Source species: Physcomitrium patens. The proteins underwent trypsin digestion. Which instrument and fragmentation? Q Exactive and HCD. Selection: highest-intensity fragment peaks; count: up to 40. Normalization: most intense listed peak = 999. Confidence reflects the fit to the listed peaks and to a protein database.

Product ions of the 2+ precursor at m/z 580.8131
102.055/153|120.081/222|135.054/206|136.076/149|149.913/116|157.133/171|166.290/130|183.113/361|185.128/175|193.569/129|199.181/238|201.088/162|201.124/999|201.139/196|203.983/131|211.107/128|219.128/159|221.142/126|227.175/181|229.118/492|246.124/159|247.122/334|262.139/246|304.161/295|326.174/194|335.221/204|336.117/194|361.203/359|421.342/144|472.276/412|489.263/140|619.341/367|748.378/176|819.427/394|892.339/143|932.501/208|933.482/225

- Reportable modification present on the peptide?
  No modification to report.

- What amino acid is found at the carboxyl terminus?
  Lysine (K).

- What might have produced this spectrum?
  EVLAEFPIDK
Match confidence: 99%
Other possibilities: none close

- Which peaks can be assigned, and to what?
  262.139 y2 +DK | 472.276 y4 +PI | 619.341 y5 +F | 748.378 y6 +E | 819.427 y7 +A | 932.501 y8 +L | 229.118 b2 +EV | 211.107 b2-H2O | 102.055 a1 | 201.124 a2 | 157.133 int LA-CO | 185.128 int LA | 201.088 int AE | 120.081 immonium F

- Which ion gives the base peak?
  m/z 201.124 is assigned as a2, that is, the first 2 residues (EV), charge 1+, minus CO.

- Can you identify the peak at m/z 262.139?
  The signal at m/z 262.139 is annotated y2: the last 2 residues (DK), charge 1+.

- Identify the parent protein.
  Uncharacterized protein (LOC112279995, A0A2K1KUS0), residues 49 to 58; it is shared, with other genes numbering 1.